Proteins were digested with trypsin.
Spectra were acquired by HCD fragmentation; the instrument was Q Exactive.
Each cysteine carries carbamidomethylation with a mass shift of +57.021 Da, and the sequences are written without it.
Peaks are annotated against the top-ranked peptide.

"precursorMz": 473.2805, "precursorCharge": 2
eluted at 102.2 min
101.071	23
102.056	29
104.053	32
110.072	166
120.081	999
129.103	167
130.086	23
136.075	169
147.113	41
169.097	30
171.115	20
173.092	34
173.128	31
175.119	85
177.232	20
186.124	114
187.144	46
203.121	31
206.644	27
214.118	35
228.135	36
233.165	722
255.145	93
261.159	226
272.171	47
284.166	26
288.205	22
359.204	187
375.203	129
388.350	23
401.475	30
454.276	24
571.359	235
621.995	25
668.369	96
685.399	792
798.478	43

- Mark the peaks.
  175.119,y(1)
272.171,y(2)
359.204,y(3)
571.359,y(5)
685.399,y(6)
798.478,y(7)
261.159,b(2)
375.203,b(3)
255.145,y(2)-NH3
454.276,y(4)-H2O
228.135,y(4)-NH3²⁺
668.369,y(6)-NH3
233.165,a(2)
186.124,int NV-CO
214.118,int NV
120.081,F immonium

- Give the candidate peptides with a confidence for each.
  FLNVLSPR
Posterior probability: 99%